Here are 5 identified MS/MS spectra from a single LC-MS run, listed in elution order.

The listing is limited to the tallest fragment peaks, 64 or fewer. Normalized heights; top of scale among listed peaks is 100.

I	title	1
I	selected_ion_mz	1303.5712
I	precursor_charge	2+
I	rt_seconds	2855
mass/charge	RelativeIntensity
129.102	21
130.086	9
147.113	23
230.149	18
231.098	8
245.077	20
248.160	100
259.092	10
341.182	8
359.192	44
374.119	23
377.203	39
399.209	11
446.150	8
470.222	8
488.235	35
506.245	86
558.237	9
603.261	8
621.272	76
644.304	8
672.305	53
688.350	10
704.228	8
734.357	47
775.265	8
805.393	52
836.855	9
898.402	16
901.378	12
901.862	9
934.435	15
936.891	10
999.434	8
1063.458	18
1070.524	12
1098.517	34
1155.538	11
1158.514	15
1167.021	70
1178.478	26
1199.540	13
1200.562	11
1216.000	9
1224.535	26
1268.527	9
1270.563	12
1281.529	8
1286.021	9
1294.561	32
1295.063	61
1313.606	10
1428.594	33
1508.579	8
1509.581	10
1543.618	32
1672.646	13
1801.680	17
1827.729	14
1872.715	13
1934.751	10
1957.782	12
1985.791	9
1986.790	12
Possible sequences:
- ASN[Deamidated]GNARPETVTNDDEEALDEETK (confident)
Calculated monoisotopic mass: 2605.1263 Da | Organism: Homo sapiens
Ion assignments: y1-H2O at 129.102, y1-NH3 at 130.086, y1 at 147.113, y2-H2O at 230.149, ET internal at 231.098, DE internal at 245.077, y2 at 248.160, EE internal at 259.092, y3-H2O at 359.192, DEE internal at 374.119, y3 at 377.203, GNAR internal at 399.209, TNDD internal at 446.150, y4-H2O at 488.235, y4 at 506.245, y5-H2O at 603.261, y5 at 621.272, b7 at 672.305, y6 at 734.357, y7 at 805.393, b16²⁺ at 836.855, b9 at 898.402, b17²⁺ at 901.378, y8 at 934.435, b18²⁺ at 936.891, a11 at 1070.524, b11 at 1098.517, y21-NH3²⁺ at 1158.514, y21²⁺ at 1167.021, y22²⁺ at 1224.535, parent-H2O²⁺ at 1294.561, parent-NH3²⁺ at 1295.063, b13 at 1313.606

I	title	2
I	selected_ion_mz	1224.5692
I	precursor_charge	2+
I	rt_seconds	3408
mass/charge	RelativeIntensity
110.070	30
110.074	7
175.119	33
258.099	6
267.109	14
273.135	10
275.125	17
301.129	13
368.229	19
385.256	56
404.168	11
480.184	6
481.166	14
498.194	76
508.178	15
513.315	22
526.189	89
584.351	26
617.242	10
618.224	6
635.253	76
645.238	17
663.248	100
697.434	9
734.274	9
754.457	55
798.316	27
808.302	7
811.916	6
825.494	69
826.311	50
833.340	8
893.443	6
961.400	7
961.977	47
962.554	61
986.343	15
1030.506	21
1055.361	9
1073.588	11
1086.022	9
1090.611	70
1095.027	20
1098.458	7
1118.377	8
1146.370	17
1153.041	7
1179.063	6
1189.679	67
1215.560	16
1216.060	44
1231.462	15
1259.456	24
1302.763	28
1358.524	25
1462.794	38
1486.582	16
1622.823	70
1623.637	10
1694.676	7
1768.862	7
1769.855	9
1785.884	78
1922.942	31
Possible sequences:
- SGDEHHYC[Carbamidomethyl]C[Carbamidomethyl]IVQHAGLAQPLR (confident)
Calculated monoisotopic mass: 2447.1223 Da | Organism: Homo sapiens
Ion assignments: imm. H at 110.070, y1 at 175.119, EH internal at 267.109, HY-CO internal at 273.135, HH internal at 275.125, HY internal at 301.129, y3-NH3 at 368.229, y3 at 385.256, EHH internal at 404.168, a5 at 498.194, b5-H2O at 508.178, y4 at 513.315, b5 at 526.189, y5 at 584.351, a6 at 635.253, b6-H2O at 645.238, b6 at 663.248, y6 at 697.434, y7 at 754.457, a7 at 798.316, b7-H2O at 808.302, y14²⁺ at 811.916, y8 at 825.494, b7 at 826.311, y15²⁺ at 893.443, y16²⁺ at 961.977, y9 at 962.554, b8 at 986.343, y17²⁺ at 1030.506, y10-NH3 at 1073.588, y18-H2O²⁺ at 1086.022, y10 at 1090.611, y18²⁺ at 1095.027, a9 at 1118.377, b9 at 1146.370, y11 at 1189.679, parent-H2O²⁺ at 1215.560, parent-NH3²⁺ at 1216.060, a10 at 1231.462, b10 at 1259.456, y12 at 1302.763, b11 at 1358.524, y13 at 1462.794, b12 at 1486.582, y14 at 1622.823, b13 at 1623.637, b14 at 1694.676, y15-NH3 at 1768.862, y15-NH3+i at 1769.855, y15 at 1785.884, y16 at 1922.942

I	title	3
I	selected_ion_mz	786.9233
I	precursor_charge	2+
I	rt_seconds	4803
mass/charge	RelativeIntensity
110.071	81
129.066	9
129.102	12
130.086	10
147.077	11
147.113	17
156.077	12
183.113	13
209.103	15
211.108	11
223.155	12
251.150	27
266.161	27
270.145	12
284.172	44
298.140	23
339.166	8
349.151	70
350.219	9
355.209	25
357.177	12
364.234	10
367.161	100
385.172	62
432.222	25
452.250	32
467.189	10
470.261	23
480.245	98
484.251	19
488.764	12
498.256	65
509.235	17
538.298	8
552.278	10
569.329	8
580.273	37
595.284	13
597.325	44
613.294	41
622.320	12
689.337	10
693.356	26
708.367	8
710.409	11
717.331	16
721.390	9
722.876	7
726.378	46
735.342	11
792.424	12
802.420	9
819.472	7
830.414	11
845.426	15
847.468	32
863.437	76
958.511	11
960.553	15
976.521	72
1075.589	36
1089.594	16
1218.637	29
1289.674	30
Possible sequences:
- [Gln->pyro-Glu]-QVSSLVLHIEEAHK (confident)
Calculated monoisotopic mass: 1571.8308 Da | Organism: Homo sapiens
Ion assignments: imm. H at 110.071, y1-H2O at 129.102, y1-NH3 at 130.086, y1 at 147.113, a2 at 183.113, AH internal at 209.103, b2 at 211.108, LH-CO internal at 223.155, LH internal at 251.150, y2-H2O at 266.161, a3 at 270.145, y2 at 284.172, b3 at 298.140, VLH internal at 350.219, y3 at 355.209, a4 at 357.177, LHI internal at 364.234, b4-H2O at 367.161, b4 at 385.172, y7²⁺ at 432.222, EEAH internal at 467.189, a5 at 470.261, b5-H2O at 480.245, y4 at 484.251, y8²⁺ at 488.764, b5 at 498.256, HIEE internal at 509.235, y9²⁺ at 538.298, a6 at 569.329, y5-H2O at 595.284, b6 at 597.325, y5 at 613.294, y6-H2O at 708.367, b7 at 710.409, y6 at 726.378, a8 at 819.472, y7-H2O at 845.426, b8 at 847.468, y7 at 863.437, y8-H2O at 958.511, b9 at 960.553, y8 at 976.521, y9 at 1075.589, b10 at 1089.594, b11 at 1218.637, b12 at 1289.674

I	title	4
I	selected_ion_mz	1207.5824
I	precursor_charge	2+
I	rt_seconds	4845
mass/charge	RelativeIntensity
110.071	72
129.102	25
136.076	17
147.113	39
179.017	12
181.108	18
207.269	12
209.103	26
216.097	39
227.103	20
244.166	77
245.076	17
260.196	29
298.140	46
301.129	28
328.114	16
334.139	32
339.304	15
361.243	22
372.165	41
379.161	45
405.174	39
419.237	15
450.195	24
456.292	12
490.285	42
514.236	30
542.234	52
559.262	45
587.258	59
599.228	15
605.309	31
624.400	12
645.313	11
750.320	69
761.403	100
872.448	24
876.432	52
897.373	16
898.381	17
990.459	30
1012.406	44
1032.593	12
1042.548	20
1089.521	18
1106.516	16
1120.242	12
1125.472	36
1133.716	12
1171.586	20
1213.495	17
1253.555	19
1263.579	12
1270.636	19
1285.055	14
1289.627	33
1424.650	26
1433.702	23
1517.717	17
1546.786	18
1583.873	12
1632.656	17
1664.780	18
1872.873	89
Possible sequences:
- SQYAHYFDLSLVNN[Deamidated]GVDETLK (confident)
Calculated monoisotopic mass: 2413.1438 Da | Organism: Homo sapiens
Ion assignments: imm. H at 110.071, y1-H2O at 129.102, imm. Y at 136.076, y1 at 147.113, AH-CO internal at 181.108, AH internal at 209.103, b2 at 216.097, DE internal at 245.076, y2 at 260.196, HY internal at 301.129, y3 at 361.243, YAH internal at 372.165, b3 at 379.161, b4 at 450.195, y4 at 490.285, a5 at 559.262, b5 at 587.258, y5 at 605.309, b6 at 750.320, y7 at 761.403, y8 at 876.432, b7 at 897.373, b7+i at 898.381, y9 at 990.459, b8 at 1012.406, y10 at 1089.521

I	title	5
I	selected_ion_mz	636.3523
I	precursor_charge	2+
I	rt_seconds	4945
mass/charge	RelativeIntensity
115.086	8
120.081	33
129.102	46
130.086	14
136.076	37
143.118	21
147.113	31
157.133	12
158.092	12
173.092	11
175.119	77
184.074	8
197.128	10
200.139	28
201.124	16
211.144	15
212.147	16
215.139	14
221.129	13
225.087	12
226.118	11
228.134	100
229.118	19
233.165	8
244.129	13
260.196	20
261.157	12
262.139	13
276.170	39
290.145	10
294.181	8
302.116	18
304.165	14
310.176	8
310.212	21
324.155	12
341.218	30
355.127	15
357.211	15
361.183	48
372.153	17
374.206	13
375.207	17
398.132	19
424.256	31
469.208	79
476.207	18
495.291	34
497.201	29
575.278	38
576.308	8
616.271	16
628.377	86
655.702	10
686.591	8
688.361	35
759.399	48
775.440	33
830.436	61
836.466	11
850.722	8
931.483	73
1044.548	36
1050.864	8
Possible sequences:
- [Carbamyl]-AILTAAIVDADR (confident)
Calculated monoisotopic mass: 1270.6881 Da | Organism: Homo sapiens
Ion assignments: y1-NH3 at 158.092, TA internal at 173.092, y1 at 175.119, LT-H2O internal at 197.128, a2 at 200.139, LT internal at 215.139, TAA-H2O internal at 226.118, b2 at 228.134, TAA internal at 244.129, y2 at 290.145, b3 at 341.218, LTAA internal at 357.211, y3 at 361.183, b4-H2O at 424.256, y4 at 476.207, b5-H2O at 495.291, y5 at 575.278, y6 at 688.361, y7 at 759.399, y8 at 830.436, y9 at 931.483

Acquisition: The sample is from Homo sapiens. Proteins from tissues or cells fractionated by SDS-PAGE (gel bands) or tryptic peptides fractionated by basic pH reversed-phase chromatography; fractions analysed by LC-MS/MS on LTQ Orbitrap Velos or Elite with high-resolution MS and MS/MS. Recorded for this sample: clinical group: histologically normal; time: fetal; material: placenta; extract: basic reversed-phase peptide fractionation; method: basic reversed-phase fractionation, LTQ Orbitrap Elite; fraction: 23. The proteins were cleaved with trypsin. The technique used to fragment the peptides was HCD.